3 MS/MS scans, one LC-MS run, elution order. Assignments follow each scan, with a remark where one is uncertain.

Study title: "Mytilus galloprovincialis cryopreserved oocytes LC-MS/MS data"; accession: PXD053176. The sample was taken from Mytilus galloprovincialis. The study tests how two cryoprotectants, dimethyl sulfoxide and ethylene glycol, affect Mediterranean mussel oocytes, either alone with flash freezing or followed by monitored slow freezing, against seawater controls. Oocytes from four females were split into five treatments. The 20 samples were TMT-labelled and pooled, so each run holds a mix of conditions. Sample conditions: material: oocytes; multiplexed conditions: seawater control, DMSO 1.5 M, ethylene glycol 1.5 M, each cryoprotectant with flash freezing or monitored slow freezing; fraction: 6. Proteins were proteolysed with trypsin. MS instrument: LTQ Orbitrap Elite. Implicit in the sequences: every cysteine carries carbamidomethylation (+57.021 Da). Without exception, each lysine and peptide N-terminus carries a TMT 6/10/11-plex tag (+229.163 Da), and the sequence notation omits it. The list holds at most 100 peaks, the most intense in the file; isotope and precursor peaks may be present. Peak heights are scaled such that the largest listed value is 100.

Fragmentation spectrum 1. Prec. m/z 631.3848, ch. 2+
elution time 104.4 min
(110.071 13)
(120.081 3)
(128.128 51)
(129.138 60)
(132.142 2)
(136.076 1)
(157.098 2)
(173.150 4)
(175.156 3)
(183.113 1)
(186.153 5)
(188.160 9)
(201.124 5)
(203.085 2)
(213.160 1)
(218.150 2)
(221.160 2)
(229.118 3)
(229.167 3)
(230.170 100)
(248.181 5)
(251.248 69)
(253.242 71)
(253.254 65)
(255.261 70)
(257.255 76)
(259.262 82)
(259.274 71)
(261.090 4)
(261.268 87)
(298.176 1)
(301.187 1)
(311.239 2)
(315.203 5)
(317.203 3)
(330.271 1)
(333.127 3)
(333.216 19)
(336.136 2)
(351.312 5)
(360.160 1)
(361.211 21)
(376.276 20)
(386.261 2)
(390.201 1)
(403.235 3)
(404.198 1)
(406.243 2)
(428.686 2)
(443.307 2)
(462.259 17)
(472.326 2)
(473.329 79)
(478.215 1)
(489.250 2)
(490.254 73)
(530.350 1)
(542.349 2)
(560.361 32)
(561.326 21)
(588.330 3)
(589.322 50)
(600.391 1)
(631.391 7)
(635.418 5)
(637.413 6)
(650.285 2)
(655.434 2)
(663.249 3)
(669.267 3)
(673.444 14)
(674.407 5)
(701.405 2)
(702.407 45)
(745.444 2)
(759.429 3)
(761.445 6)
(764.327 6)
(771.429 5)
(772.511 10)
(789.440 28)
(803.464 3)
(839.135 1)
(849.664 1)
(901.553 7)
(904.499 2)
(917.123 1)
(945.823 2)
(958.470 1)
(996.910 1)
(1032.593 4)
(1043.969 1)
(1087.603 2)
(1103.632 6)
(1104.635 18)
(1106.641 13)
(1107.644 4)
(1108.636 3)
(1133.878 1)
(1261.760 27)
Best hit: MEVLSPK (confidence 0.90)
Error: +2.6 ppm
Stretches of unproven order: none
Peaks accounted for: 230.17: whole tag | 473.33: y2+ | 490.25: b2+ | 129.14: reporter | 128.13: reporter | 589.32: b3+ | 702.41: b4+ | 560.36: y3+ | 789.44: b5+ | 1261.76: parent+ | 361.21: b1+ | 561.33: a3+ | 376.28: y1+ | 333.22: a1+ | 462.26: a2+ | 673.44: y4+ | 772.51: y5+ | 901.55: y6+ | 761.45: a5+ | 674.41: a4+ | 771.43: b5-H2O+ | 542.35: y3-H2O+ | 655.43: y4-H2O+ | 298.18: int(LSP)

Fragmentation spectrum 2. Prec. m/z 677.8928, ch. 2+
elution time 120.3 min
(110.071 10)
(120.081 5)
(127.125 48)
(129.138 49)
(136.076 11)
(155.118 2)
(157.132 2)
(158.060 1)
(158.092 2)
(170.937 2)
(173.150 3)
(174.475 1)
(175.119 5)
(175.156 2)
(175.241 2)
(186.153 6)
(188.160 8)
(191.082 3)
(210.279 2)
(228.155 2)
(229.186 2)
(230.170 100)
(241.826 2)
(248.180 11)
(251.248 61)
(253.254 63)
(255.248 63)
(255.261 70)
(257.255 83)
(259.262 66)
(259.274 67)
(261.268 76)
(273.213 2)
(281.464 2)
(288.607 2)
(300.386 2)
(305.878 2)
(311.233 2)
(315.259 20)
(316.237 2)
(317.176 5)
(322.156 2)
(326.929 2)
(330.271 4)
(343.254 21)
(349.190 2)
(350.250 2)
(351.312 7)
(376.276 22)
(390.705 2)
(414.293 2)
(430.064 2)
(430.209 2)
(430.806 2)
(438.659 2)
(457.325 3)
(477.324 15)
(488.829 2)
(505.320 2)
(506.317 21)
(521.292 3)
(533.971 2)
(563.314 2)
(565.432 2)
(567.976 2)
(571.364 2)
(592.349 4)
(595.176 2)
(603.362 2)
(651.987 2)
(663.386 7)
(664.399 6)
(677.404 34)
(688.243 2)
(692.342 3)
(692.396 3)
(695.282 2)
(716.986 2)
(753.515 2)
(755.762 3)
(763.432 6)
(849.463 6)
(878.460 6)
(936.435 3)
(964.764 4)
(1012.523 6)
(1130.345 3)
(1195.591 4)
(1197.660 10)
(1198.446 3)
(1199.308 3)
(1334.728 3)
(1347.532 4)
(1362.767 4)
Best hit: LYWADTK (confidence 0.85)
Error: +0.9 ppm
Stretches of unproven order: none
Peaks accounted for: 230.17: whole tag | 129.14: reporter | 127.13: reporter | 376.28: y1+ | 343.25: b1+ | 506.32: b2+ | 315.26: a1+ | 477.32: y2+ | 136.08: Y immonium | 663.39: y4+ | 849.46: y5+ | 878.46: b5+ | 664.40: a3+ | 763.43: b4+ | 1012.52: y6+ | 592.35: y3+ | 692.40: b3+

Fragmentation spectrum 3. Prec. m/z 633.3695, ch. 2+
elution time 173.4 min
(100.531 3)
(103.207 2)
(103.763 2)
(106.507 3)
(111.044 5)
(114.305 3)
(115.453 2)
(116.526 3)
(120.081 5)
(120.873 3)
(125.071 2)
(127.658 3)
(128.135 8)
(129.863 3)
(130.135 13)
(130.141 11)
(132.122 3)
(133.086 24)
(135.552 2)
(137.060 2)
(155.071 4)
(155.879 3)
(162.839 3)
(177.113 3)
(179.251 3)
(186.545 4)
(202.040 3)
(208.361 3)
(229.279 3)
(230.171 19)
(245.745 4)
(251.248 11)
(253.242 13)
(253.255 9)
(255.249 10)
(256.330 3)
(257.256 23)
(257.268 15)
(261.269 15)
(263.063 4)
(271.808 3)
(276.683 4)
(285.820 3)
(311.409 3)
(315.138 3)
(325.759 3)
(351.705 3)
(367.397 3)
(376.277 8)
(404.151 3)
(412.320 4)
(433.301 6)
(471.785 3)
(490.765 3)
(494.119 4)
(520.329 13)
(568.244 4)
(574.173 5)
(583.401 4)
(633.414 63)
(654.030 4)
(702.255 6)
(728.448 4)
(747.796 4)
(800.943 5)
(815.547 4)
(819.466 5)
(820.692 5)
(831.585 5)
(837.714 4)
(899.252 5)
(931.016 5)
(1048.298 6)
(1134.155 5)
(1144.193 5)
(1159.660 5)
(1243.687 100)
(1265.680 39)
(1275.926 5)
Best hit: unidentified